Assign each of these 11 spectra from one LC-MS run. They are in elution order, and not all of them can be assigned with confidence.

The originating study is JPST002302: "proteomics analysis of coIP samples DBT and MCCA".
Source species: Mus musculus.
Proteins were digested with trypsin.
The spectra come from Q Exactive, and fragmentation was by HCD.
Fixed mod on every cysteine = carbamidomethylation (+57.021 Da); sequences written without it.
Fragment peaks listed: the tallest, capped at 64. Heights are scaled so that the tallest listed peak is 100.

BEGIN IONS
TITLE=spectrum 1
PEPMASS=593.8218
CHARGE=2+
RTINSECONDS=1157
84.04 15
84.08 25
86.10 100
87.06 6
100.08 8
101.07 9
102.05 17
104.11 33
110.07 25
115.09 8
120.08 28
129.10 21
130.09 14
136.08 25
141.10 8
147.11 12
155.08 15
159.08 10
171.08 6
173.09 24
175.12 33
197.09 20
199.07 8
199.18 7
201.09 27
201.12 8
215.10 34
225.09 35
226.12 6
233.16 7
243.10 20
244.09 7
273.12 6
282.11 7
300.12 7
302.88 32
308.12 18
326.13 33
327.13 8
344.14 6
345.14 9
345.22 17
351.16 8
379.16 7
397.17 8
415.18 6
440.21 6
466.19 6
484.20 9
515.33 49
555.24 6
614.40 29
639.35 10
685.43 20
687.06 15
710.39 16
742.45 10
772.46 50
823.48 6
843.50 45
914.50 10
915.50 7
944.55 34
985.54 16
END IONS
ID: [Delta:H(2)C(2)]-DTTASAVAVGLR
Certainty: 85%
Matched intensity: 51% | Observed mass: 1185.629 Da
Annotation: {"immonium L/I": 86.10, "int TA-H2O": 155.08, "int AS": 159.08, "int TA": 173.09, "y1": 175.12, "a2": 215.10, "b2-H2O": 225.09, "b2": 243.10, "b3-H2O": 326.13, "b3": 344.14, "y3": 345.22, "b4-H2O": 397.17, "b4": 415.18, "b5-H2O": 484.20, "y5": 515.33, "b6-H2O": 555.24, "y6": 614.40, "y7": 685.43, "y8": 772.46, "y9": 843.50, "y10": 944.55}

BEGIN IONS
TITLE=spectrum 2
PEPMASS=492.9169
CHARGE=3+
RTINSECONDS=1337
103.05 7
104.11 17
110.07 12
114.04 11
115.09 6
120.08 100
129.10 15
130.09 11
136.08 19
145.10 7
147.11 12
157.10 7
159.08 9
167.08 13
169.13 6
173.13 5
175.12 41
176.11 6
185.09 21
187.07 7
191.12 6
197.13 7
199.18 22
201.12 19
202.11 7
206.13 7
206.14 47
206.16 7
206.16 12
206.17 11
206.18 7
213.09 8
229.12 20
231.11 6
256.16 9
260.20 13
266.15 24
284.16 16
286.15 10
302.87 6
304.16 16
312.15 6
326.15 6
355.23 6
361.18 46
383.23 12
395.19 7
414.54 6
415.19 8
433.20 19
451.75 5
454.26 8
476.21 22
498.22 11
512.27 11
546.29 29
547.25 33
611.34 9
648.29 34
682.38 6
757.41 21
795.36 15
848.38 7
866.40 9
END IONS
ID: [Delta:H(2)C(2)]-TTPSVVAFTADGER
Certainty: 80%
Observed mass: 1475.729 Da
Annotation: {"immonium F": 120.08, "int PS-CO": 157.10, "int AD-CO": 159.08, "int PS-H2O": 167.08, "y1": 175.12, "int PS": 185.09, "int AD": 187.07, "a2": 201.12, "b2": 229.12, "int PSV-H2O": 266.15, "int PSV": 284.16, "y2-H2O": 286.15, "y2": 304.16, "y3": 361.18, "int PSVV": 383.23, "b4-H2O": 395.19, "int PSVVA": 454.26, "y4": 476.21, "b5": 512.27, "y5": 547.25, "b6": 611.34, "y6": 648.29, "b7": 682.38, "y7": 795.36, "y8-H2O": 848.38, "y8": 866.40}

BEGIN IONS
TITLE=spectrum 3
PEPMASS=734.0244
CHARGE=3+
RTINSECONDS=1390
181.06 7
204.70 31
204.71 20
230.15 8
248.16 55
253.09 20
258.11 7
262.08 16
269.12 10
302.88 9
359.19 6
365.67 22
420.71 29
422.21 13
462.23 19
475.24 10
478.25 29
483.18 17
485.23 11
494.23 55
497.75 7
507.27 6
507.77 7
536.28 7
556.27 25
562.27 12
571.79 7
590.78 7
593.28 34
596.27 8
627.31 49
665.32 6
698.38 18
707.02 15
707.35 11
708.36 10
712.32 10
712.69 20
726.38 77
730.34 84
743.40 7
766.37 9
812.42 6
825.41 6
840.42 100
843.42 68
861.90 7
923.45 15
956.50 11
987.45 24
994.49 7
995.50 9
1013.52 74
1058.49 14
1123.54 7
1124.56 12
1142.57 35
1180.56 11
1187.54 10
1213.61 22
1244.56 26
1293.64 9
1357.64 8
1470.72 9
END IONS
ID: unassigned
Observed mass: 2199.051 Da

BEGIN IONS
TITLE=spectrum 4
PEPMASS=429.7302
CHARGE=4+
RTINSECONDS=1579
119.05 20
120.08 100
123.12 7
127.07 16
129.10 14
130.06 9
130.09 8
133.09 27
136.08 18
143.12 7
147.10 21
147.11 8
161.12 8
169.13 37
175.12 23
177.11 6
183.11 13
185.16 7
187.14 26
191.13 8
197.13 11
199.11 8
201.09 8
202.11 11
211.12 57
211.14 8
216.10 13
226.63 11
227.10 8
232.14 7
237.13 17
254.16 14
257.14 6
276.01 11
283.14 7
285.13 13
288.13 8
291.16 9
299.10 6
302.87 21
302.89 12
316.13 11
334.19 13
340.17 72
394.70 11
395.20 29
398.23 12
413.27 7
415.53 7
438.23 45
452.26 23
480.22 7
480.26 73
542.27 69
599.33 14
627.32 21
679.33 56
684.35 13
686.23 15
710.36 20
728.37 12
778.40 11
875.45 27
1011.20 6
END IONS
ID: [Delta:H(2)C(2)]-ARPEFTLPVHFYGR
Certainty: 85%
Matched intensity: 62% | Observed mass: 1714.892 Da
Annotation: {"immonium F": 120.08, "immonium Y": 136.08, "int PV-CO": 169.13, "y1": 175.12, "int PV": 197.13, "int PE-CO": 199.11, "int LP": 211.14, "int PE": 227.10, "y2": 232.14, "b2-NH3": 237.13, "b2": 254.16, "int HF-CO": 257.14, "int HF": 285.13, "b3-NH3": 334.19, "y5++": 340.17, "y3": 395.20, "y7++": 438.23, "a4": 452.26, "b4": 480.26, "y4": 542.27, "a5": 599.33, "b5": 627.32, "y5": 679.33, "b6-H2O": 710.36, "b6": 728.37, "y6": 778.40, "y7": 875.45}

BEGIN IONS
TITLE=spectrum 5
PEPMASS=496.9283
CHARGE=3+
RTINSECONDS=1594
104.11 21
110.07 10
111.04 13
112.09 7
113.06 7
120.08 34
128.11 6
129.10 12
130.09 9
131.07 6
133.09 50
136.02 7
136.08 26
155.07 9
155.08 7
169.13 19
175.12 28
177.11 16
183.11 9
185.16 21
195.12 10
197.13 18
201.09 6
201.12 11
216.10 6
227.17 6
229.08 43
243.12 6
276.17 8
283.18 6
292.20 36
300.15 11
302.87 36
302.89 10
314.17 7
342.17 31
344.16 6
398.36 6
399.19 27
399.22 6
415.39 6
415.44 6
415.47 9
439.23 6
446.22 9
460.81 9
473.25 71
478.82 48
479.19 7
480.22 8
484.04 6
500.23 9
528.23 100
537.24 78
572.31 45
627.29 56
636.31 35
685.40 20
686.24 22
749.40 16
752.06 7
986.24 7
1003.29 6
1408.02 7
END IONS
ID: [Delta:H(2)C(2)]-SDIGEVILVGGM[Oxidation]TR
Certainty: 90%
Matched intensity: 51% | Observed mass: 1487.763 Da
Annotation: {"immonium R-NH3": 112.09, "y1": 175.12, "a2": 201.09, "b2": 229.08, "y2": 276.17, "int IGE": 300.15, "a3": 314.17, "b3": 342.17, "b4": 399.19, "int IGEV": 399.22, "y5-CH4SO": 473.25, "y4": 480.22, "a5": 500.23, "b5": 528.23, "y5": 537.24, "y6-CH4SO": 572.31, "b6": 627.29, "y6": 636.31, "y7-CH4SO": 685.40, "y7": 749.40}

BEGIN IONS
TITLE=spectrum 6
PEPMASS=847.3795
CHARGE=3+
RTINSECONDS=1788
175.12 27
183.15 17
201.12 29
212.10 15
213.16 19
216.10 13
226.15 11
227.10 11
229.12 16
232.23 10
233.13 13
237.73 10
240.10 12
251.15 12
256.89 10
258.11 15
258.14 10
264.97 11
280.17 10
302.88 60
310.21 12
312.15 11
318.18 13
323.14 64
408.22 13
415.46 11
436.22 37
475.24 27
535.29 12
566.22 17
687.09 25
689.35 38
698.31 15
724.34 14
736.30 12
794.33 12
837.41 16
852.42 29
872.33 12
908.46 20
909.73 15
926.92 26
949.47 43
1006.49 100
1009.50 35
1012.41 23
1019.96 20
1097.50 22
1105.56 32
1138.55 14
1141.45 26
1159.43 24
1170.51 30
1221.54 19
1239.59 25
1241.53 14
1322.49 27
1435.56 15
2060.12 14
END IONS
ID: VTGDEWGDNYYLVGPYTEQGVR with a sodium ion in place of a proton (+21.982 Da) (unlocalised)
Certainty: 90%
Observed mass: 2539.117 Da
Annotation: {"y1": 175.12, "b2": 201.12, "b3": 258.14, "y8++": 475.24, "y6": 689.35, "y7": 852.42, "y16++": 926.92, "y8": 949.47, "y9": 1006.49, "y17++": 1019.96, "y10": 1105.56, "b10": 1159.43, "y20++": 1170.51, "b11": 1322.49, "b12": 1435.56}

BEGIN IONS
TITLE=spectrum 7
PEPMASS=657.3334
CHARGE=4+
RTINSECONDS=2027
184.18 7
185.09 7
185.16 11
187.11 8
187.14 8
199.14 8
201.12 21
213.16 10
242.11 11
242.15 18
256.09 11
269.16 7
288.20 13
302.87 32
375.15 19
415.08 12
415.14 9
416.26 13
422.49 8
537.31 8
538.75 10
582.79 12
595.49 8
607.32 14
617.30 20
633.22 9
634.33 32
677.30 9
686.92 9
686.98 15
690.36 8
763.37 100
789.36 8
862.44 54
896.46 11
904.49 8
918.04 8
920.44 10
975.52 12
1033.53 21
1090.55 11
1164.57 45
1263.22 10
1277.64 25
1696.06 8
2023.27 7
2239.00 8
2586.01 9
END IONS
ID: LQVEHPVTEMITGTDLVEW[Dioxidation]QLR
Certainty: 90%
Matched intensity: 62% | Observed mass: 2625.304 Da
Annotation: {"int LV-CO": 185.16, "int VT": 201.12, "int LV": 213.16, "b2": 242.15, "y2": 288.20, "int TGTD": 375.15, "y3": 416.26, "b10++": 582.79, "b5": 607.32, "y4-NH3": 617.30, "y4": 634.33, "y5": 763.37, "y6": 862.44, "b8": 904.49, "y7": 975.52, "b9": 1033.53, "y8": 1090.55, "b10": 1164.57, "b11": 1277.64}

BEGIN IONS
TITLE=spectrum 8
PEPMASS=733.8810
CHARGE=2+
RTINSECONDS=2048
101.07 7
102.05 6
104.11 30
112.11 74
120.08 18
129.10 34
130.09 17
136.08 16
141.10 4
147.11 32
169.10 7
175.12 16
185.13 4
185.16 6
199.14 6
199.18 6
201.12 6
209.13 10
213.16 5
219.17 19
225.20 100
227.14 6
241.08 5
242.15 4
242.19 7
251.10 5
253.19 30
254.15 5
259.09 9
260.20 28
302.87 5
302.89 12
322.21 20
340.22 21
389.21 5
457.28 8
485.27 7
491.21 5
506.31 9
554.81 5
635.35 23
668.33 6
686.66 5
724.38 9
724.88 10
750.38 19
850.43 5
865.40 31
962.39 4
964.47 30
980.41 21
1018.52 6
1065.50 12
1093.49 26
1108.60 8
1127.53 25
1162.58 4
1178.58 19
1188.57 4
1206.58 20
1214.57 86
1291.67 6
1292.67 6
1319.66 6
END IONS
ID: [Delta:H(2)C(2)]-LLSYVDDEAFIR
Certainty: 80%
Observed mass: 1465.747 Da
Annotation: {"immonium E": 102.05, "a1": 112.11, "immonium F": 120.08, "immonium Y": 136.08, "y1": 175.12, "int LS": 201.12, "a2": 225.20, "int SY": 251.10, "b2": 253.19, "b3-H2O": 322.21, "b3": 340.22, "b4-H2O": 485.27, "y4": 506.31, "y5": 635.35, "y6": 750.38, "y7": 865.40, "y8": 964.47, "y9": 1127.53, "y10": 1214.57}

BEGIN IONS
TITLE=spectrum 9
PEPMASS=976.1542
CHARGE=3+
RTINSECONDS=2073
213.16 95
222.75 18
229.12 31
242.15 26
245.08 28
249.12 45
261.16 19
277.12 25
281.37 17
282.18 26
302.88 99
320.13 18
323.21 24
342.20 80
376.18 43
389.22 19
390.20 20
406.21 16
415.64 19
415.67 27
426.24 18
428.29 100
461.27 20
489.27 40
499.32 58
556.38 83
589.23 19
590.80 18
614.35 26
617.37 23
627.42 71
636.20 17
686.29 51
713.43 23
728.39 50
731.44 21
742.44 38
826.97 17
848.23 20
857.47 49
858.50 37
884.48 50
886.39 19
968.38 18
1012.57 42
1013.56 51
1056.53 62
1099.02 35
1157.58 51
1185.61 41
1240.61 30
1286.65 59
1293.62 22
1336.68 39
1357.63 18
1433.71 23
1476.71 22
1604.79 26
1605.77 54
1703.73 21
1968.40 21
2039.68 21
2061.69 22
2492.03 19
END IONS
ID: IVEFLQSFDEITAM[Oxidation]TGDGVN[Deamidated]DAPALKK
Certainty: 99%
Matched intensity: 40% | Observed mass: 2925.441 Da
Annotation: {"b2": 213.16, "int PAL": 282.18, "int TAM[Oxidation]": 320.13, "b3": 342.20, "int VEF": 376.18, "int FLQ": 389.22, "int EFL": 390.20, "a4": 461.27, "b4": 489.27, "y5": 556.38, "y6": 627.42, "y7": 742.44, "y8": 857.47, "y10": 1013.56, "y21++": 1099.02, "y12": 1185.61, "y13": 1286.65, "y25++": 1357.63, "y14": 1433.71, "b13-NH3": 1476.71, "y16": 1605.77}

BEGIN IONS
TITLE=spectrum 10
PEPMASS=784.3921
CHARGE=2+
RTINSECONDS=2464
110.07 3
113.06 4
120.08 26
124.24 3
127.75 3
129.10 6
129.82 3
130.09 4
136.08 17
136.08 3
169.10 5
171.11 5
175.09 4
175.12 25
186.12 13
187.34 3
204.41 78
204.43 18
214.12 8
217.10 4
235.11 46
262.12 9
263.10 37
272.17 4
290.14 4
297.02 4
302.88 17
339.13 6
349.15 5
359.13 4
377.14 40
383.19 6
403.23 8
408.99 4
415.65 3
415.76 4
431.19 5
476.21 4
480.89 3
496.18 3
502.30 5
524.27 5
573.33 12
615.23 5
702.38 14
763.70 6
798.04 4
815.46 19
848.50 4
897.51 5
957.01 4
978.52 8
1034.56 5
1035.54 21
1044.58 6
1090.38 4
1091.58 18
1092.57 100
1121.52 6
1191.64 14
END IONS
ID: DFNVGGYIQ[Deamidated]AVLDR
Certainty: 99%
Matched intensity: 62% | Observed mass: 1566.770 Da
Annotation: {"immonium F": 120.08, "immonium Y": 136.08, "int AV": 171.11, "y1": 175.12, "int NV-CO": 186.12, "int NV": 214.12, "a2": 235.11, "int FN": 262.12, "b2": 263.10, "y2": 290.14, "a3": 349.15, "b3-H2O": 359.13, "b3": 377.14, "y3": 403.23, "b4": 476.21, "y4": 502.30, "y5": 573.33, "y6": 702.38, "y7": 815.46, "y8": 978.52, "y9": 1035.54, "y10": 1092.57, "y11": 1191.64}

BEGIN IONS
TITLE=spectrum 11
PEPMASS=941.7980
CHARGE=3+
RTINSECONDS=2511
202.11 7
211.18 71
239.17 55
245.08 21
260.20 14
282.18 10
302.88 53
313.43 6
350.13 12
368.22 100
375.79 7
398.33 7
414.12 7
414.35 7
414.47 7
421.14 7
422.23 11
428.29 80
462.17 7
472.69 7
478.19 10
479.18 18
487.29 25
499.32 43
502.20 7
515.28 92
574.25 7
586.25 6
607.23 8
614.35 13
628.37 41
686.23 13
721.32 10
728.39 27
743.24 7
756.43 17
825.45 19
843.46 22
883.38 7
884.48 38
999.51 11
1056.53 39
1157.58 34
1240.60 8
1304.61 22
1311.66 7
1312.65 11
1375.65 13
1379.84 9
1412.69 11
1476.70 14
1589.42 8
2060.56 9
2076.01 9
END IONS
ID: [Delta:H(2)C(2)]-IVEFLQSFDEITAM[Oxidation]TGDGVNDAPALK
Certainty: 90%
Matched intensity: 78% | Observed mass: 2822.372 Da
Annotation: {"a2": 211.18, "b2": 239.17, "int DE": 245.08, "y2": 260.20, "int PAL": 282.18, "int SFD": 350.13, "b3": 368.22, "int M[Oxidation]TGD": 421.14, "y4": 428.29, "int QSFD": 478.19, "int SFDE": 479.18, "a4": 487.29, "y5": 499.32, "b4": 515.28, "y6": 614.35, "b5": 628.37, "y7": 728.39, "b6": 756.43, "b7-H2O": 825.45, "b7": 843.46, "y9": 884.48, "y10": 999.51, "y11": 1056.53, "y12": 1157.58, "y13": 1304.61, "y14": 1375.65, "y15-CH4SO": 1412.69, "y15": 1476.70}